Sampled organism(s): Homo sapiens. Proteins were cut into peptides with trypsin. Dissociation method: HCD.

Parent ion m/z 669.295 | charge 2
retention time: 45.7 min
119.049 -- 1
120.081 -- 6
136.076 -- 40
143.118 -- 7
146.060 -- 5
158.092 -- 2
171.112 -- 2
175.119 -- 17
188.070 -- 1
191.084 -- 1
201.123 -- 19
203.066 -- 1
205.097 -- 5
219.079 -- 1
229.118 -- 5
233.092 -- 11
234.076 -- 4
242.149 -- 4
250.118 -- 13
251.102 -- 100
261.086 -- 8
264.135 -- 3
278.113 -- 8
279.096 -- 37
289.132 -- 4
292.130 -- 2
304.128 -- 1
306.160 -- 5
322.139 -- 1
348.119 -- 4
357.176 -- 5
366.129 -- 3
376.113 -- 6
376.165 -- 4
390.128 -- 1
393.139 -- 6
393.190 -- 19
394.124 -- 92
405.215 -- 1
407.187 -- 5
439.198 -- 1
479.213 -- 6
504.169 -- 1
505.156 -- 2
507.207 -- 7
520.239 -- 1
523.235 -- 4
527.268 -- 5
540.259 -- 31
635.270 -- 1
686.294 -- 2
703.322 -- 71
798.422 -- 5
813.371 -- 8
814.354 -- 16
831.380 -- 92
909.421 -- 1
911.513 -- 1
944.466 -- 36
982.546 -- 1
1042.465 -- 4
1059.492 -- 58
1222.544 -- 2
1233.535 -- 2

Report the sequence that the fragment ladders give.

The neutral mass of the precursor (m/z 669.295, 2+) is 1336.575 Da.

Series: y; read from: C-terminus; start: water plus a proton (19.018):
y1 175.119: +156.101 = R
y2 306.160: +131.041 = M
y3 393.190: +87.030 = S
y4 540.259: +147.069 = F
y5 703.322: +163.063 = Y
y6 831.380: +128.058 = Q
y7 944.466: +113.086 = L/I
y8 1059.492: +115.026 = D
y9 1222.544: +163.052 = Y
From the last y ion to the intact peptide (MH+): 115.04 = perhaps D

b-ion series, N-terminus onward, starting at 1.007 (a proton):
b2 279.096: +278.089 = a gap that could be D + Y, or M + M(+15.99)
b3 394.124: +115.028 = D
b4 507.207: +113.083 = L/I
b5 635.270: +128.063 = Q

Sequence with mass gaps: [gap 115.04]YDLQYFSMR. I and L are not distinguished.

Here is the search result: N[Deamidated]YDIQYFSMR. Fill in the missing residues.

- N[Deamidated]: calculated 115.027, observed 115.04
The whole peptide comes to 1336.576 Da, against 1336.575 measured.

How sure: 0.99
What each peak is:
ion	m/z
immonium F	120.081
immonium Y	136.076
y1-NH3+	158.092
y1+	175.119
int SM-CO	191.084
int DI-CO	201.123
int SM	219.079
int DI	229.118
int IQ	242.149
a2+	251.102
b2-H2O+	261.086
int QY-CO	264.135
b2+	279.096
y2-NH3+	289.132
int QY	292.130
y2+	306.160
int DIQ	357.176
a3+	366.129
b3-H2O+	376.113
y3-NH3+	376.165
y3+	393.190
b3+	394.124
int IQY	405.215
y6-H2O++	407.187
int QYF	439.198
a4+	479.213
b4+	507.207
int YDIQ	520.239
y4-NH3+	523.235
y4+	540.259
b5+	635.270
y5-NH3+	686.294
y5+	703.322
y6-H2O+	813.371
y6-NH3+	814.354
y6+	831.380
y7+	944.466
y8-NH3+	1042.465
y8+	1059.492
y9+	1222.544